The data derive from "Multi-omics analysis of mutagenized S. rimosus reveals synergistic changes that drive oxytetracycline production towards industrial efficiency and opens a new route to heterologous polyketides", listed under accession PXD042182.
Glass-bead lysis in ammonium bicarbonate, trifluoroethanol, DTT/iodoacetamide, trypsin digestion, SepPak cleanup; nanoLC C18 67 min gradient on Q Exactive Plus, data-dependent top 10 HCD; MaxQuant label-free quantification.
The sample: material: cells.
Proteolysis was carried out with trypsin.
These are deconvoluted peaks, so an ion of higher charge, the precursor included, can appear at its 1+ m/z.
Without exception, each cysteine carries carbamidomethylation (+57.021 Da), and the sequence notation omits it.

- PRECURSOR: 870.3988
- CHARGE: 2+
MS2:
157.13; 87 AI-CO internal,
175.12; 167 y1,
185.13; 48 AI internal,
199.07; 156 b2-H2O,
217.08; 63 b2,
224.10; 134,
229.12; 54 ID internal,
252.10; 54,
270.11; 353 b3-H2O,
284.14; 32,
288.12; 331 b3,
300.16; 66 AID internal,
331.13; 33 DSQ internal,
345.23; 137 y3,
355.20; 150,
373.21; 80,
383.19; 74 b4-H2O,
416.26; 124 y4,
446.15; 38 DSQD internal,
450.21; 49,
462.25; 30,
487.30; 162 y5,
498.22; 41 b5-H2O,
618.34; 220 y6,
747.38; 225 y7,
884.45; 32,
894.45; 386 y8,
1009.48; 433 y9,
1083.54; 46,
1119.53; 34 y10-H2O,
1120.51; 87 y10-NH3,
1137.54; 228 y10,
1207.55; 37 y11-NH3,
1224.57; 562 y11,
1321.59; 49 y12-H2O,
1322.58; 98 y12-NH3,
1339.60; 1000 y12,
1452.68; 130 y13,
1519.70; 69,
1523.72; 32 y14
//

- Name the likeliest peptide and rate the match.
  ESAIDSQDFEMAAGLR (confidence 99%)

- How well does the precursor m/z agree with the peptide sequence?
  Compared with the calculated m/z (870.3989), the error amounts to -0.1 ppm.

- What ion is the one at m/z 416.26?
  m/z 416.26, ion y4, the last 4 residues (AGLR), charge 1+.